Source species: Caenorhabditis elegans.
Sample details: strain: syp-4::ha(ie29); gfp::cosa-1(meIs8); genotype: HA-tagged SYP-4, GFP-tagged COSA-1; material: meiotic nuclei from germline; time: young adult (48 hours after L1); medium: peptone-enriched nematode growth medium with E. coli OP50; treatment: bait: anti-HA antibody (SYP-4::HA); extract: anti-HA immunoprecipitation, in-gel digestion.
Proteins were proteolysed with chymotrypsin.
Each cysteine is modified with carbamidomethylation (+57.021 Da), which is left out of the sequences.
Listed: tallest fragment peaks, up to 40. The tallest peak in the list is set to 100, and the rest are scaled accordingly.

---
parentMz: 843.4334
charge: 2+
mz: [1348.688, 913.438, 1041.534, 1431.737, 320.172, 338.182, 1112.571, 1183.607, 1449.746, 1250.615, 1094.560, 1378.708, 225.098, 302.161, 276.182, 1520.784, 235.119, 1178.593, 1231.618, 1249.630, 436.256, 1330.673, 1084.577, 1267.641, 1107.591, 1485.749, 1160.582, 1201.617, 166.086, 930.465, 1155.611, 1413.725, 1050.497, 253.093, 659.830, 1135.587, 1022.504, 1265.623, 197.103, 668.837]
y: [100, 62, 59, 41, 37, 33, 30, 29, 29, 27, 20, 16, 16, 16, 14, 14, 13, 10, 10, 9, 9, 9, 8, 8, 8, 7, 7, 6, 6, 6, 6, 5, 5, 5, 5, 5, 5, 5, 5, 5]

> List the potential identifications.
ISHPSQRESLDKAAF
Posterior probability: 0.99

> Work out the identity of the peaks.
1348.688 -> y12, 1431.737 -> b13-H2O, 320.172 -> b3-H2O, 338.182 -> b3, 1449.746 -> b13, 1250.615 -> b11, 1378.708 -> b12, 225.098 -> int SH, 1520.784 -> b14, 235.119 -> int HP, 436.256 -> y4, 1330.673 -> y12-H2O, 1107.591 -> a10, 1485.749 -> y13, 166.086 -> y1, 1135.587 -> b10, 1022.504 -> b9, 197.103 -> int SH-CO

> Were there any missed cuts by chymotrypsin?
The enzyme failed to cut after L10, giving a count of 1.